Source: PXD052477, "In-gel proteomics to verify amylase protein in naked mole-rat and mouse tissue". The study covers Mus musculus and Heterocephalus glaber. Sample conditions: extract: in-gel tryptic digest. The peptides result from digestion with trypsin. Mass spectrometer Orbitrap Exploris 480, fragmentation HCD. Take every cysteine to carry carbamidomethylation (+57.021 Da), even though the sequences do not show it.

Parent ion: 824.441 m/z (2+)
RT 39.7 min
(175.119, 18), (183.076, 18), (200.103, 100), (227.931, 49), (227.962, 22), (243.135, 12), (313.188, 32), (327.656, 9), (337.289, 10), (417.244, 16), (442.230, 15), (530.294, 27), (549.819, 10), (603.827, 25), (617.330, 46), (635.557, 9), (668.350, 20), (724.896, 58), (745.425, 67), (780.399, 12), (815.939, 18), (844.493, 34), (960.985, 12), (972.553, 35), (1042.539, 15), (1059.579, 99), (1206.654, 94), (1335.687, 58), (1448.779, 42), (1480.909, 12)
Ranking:
1. AQLEFSQVKAEIER: confident, 99%
Elemental formula: C72H118N20O24
Theoretical neutral mass: 1646.8628 Da
Bond coverage: 10 of 13
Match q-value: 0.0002
Order taken from the database: A1-Q2, A10-E11, I12-E13
Matched peaks:
(175.119, 18) [y1], (183.076, 18) [b2-17], (200.103, 100) [b2], (227.931, 49) [n/a], (227.962, 22) [n/a], (243.135, 12) [int(LE)], (313.188, 32) [b3], (327.656, 9) [n/a], (337.289, 10) [n/a], (417.244, 16) [y3], (442.230, 15) [b4], (530.294, 27) [y9(2+)], (549.819, 10) [n/a], (603.827, 25) [y10(2+)], (617.330, 46) [y5], (635.557, 9) [n/a], (668.350, 20) [y11(2+)], (724.896, 58) [y12(2+)], (745.425, 67) [y6], (780.399, 12) [y13-17(2+)], (815.939, 18) [p-17(2+)], (844.493, 34) [y7], (960.985, 12) [n/a], (972.553, 35) [y8], (1042.539, 15) [y9-17], (1059.579, 99) [y9], (1206.654, 94) [y10], (1335.687, 58) [y11], (1448.779, 42) [y12], (1480.909, 12) [n/a]